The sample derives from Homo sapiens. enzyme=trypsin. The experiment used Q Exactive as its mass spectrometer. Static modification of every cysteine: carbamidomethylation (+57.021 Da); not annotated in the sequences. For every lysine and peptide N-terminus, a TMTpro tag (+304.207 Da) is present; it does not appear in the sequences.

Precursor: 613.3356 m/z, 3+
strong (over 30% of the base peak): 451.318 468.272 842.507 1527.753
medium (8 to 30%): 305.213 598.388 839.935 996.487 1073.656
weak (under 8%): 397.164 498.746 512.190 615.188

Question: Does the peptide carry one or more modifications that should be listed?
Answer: No modifications to list.

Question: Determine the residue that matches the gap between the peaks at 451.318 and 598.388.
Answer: The distance between the peaks is 147.070, which fits the residue mass of phenylalanine (F), 147.068.

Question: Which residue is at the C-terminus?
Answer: K (lysine).

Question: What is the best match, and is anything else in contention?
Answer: YPCRDPFFK
How sure: secure

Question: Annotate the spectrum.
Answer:
- y4, 842.507
- y1, 451.318
- b1, 468.272
- b5, 996.487
- y2, 598.388
- intact tag, 305.213
- b5²⁺, 498.746

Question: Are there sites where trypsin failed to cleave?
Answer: 1, on the C-terminal side of R4.